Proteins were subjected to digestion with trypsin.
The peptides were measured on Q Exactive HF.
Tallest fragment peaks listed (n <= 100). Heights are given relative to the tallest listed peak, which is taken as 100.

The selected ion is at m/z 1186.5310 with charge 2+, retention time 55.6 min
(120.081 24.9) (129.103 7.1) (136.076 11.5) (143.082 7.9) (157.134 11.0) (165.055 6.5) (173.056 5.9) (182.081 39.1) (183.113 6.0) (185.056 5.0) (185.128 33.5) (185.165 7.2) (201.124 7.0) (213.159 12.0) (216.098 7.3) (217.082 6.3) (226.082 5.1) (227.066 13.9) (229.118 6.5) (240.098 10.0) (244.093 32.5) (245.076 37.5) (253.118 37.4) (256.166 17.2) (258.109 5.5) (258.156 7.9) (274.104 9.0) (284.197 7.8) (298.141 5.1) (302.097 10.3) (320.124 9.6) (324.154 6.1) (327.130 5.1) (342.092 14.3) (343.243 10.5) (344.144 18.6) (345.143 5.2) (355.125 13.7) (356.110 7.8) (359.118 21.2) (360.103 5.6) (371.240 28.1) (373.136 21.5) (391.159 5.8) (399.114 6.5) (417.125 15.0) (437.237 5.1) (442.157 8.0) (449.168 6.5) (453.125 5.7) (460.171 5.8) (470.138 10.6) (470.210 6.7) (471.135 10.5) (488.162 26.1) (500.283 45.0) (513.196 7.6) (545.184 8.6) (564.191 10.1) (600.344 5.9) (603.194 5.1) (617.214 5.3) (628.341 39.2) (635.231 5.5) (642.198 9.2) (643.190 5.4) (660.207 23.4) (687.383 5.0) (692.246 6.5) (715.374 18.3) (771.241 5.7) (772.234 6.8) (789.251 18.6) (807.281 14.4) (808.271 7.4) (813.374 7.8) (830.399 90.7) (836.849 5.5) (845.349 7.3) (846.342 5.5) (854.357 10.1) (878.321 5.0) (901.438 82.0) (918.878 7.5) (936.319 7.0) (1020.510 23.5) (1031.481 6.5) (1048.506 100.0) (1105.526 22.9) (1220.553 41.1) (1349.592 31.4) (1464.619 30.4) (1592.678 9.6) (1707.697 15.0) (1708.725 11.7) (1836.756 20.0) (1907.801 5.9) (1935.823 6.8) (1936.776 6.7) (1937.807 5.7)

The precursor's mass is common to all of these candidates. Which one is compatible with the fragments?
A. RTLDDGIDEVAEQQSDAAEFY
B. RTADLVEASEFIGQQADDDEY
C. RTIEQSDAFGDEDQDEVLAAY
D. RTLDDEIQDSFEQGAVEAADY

RTIEQSDAFGDEDQDEVLAAY, labeled C. Matching the b and y ions to the spectrum gives 3 for A, 3 for B, 22 for C and 3 for D.

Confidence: 0.99
Assignments: b9 (1048.506), b7 (830.399), b8 (901.438), b4 (500.283), b11 (1220.553), b5 (628.341), y1 (182.081), internal DE (245.076), y2 (253.118), internal LA (185.128), internal DQ (244.093), b12 (1349.592), b13 (1464.619), b3 (371.240), internal DEDQ (488.162), Imm-F (120.081), a9 (1020.510), b10 (1105.526), internal EDQ (373.136), internal DQD (359.118), b16 (1836.756), internal DEV (344.144), b6 (715.374), internal LAA (256.166), b15 (1707.697), internal GDED (417.125), internal DED-H2O (342.092), internal DE-H2O (227.066), internal EDQ-H2O (355.125), internal VL (213.159), Imm-Y (136.076), internal LA-CO (157.134), a3 (343.243), internal GDE (302.097), b15(2+) (854.357), internal EQ-H2O (240.098), b14 (1592.678), internal FGD (320.124), internal SDA (274.104), internal AA (143.082), b2 (258.156), b7-NH3 (813.374), internal VLA (284.197), b16(2+) (918.878), b15-H2O(2+) (845.349), internal QS (216.098), internal VL-CO (185.165), internal EV-CO (201.124), b17 (1935.823), internal EV (229.118), internal FGDE (449.168), b9-NH3 (1031.481), internal DE-CO (217.082), y3 (324.154), a5 (600.344), internal GD (173.056), internal DAFG (391.159), internal DED (360.103), internal EQ (258.109), internal EQS (345.143), internal EQS-H2O (327.130), y4 (437.237)